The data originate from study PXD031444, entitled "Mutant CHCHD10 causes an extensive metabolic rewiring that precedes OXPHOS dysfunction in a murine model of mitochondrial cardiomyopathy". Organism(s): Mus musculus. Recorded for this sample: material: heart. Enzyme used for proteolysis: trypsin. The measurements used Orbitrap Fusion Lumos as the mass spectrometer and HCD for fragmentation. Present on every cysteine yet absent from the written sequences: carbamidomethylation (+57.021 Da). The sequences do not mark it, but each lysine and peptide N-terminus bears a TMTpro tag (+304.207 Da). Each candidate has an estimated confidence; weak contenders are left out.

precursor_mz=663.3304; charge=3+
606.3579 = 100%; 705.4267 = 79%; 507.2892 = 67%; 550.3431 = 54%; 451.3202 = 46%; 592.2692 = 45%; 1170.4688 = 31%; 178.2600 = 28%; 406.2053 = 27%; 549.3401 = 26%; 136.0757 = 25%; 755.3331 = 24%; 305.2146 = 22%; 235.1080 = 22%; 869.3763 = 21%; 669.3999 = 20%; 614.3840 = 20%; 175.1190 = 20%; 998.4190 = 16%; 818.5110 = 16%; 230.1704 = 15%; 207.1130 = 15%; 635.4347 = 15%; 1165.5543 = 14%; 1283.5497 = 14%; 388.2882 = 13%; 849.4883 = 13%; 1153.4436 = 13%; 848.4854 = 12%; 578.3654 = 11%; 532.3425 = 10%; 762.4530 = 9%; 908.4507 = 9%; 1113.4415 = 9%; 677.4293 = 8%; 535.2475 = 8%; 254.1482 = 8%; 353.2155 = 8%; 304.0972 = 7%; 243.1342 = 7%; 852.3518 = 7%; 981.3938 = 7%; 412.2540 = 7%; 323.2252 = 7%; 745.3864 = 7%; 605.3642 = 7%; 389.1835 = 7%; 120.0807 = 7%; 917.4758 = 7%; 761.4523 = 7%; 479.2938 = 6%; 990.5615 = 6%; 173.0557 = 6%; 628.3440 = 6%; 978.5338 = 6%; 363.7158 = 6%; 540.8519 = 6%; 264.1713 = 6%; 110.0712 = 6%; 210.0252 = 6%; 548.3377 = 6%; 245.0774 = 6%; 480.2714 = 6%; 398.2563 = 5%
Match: W[+15.9949]VVIGDENYGEGSSR (fairly high)
Elemental formula: C80[13C]7H131N21[15N]2O30; Monoisotopic mass: 1986.9608 Da; Precursor mass error: +4.3 ppm; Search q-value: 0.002; Source protein: Aconitate hydratase, mitochondrial (Aco2, Q99KI0); Species: Mus musculus; Precursor neutral mass: 1986.969 Da; Residues the ladder does not order: G12-S14
Peak assignments: Imm-Y (136.08), GD internal (173.06), y1 (175.12), DE internal (245.08), tag ion (305.21), y4 (406.21), a1 (479.29), b1 (507.29), y5 (535.25), a2 (578.37), y6 (592.27), b2 (606.36), a3 (677.43), b3 (705.43), y7 (755.33), b4 (818.51), y8-NH3 (852.35), y8 (869.38), y9-NH3 (981.39), b6 (990.56), y9 (998.42), y10 (1113.44), y11-NH3 (1153.44), y11 (1170.47), y12 (1283.55)